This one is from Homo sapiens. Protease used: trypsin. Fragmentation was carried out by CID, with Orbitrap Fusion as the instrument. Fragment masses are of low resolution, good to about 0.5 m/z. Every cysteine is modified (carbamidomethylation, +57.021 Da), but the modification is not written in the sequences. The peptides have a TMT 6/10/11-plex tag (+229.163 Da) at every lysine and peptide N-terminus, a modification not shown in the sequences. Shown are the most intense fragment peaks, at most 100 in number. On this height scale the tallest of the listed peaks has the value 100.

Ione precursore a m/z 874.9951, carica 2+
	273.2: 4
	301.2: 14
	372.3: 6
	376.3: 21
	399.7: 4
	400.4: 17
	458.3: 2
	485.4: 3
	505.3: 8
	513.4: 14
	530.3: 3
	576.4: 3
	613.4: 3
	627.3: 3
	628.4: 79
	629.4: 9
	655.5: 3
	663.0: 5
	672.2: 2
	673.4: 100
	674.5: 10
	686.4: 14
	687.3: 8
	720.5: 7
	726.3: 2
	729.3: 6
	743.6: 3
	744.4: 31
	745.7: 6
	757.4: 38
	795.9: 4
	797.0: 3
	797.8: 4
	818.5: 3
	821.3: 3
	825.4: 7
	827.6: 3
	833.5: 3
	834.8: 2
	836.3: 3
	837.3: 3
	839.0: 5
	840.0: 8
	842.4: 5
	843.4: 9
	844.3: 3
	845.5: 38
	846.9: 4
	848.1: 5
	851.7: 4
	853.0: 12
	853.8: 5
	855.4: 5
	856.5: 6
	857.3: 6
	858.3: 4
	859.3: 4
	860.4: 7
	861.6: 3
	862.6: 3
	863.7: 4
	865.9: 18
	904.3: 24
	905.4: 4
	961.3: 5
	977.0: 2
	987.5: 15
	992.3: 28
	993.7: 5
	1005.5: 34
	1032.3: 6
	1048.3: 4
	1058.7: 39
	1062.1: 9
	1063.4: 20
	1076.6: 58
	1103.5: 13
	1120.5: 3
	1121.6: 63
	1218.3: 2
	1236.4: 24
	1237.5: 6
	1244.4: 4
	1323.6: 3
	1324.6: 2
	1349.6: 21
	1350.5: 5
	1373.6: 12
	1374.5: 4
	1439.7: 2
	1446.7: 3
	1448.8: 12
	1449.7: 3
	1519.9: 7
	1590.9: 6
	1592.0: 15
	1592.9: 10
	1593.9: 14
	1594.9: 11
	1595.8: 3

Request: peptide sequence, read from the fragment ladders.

From precursor m/z 874.9951 and charge 2+, the neutral mass comes to 1747.976 Da.

y-ion series, C-terminus onward, starting at 19.018 (water plus a proton):
y1 376.3: +357.3 = K(+229.16)
y2 505.3: +129.0 = E
y3 576.4: +71.1 = A
y4 673.4: +97.0 = P
y5 744.4: +71.0 = A
y6 845.5: +101.1 = T
y7 992.3: +146.8 = F
y8 1121.6: +129.3 = E
y9 1236.4: +114.8 = D
y10 1349.6: +113.2 = L/I
y11 1448.8: +99.2 = V
Last y ion to MH+: 300.2 = A with the terminal +229.16

We read the b series from the N-terminus, starting from a proton (1.007):
b1 301.2: +300.2 = A with the terminal +229.16
b2 400.4: +99.2 = V
b3 513.4: +113.0 = L/I
b4 628.4: +115.0 = D
b5 757.4: +129.0 = E
b6 904.3: +146.9 = F
b7 1005.5: +101.2 = T
b8 1076.6: +71.1 = A
b? 1373.6: +297.0 = a gap that could be C(+57.02) + H
Going from the last b ion to the whole peptide (MH+ minus water): 357.4 = K(+229.16)

The peptide that matches is AVLDEFTAPAEK, with a calculated mass of 1747.976 Da. Caveat: nothing in these steps tells L from I.

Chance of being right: 99%
Peak assignments: 273.2 a1, 301.2 b1, 372.3 a2, 376.3 y1, 400.4 b2, 485.4 a3, 505.3 y2, 513.4 b3, 576.4 y3, 628.4 b4, 629.4 b4 iso1, 673.4 y4, 674.5 y4 iso1, 726.3 y5-H2O, 744.4 y5, 757.4 b5, 827.6 y6-H2O, 845.5 y6, 865.9 p-H2O++, 904.3 b6, 905.4 b6 iso1, 987.5 b7-H2O, 992.3 y7, 1005.5 b7, 1058.7 b8-H2O, 1076.6 b8, 1103.5 y8-H2O, 1121.6 y8, 1236.4 y9, 1237.5 y9 iso1, 1349.6 y10, 1350.5 y10 iso1, 1373.6 b11, 1374.5 b11 iso1, 1448.8 y11, 1449.7 y11 iso1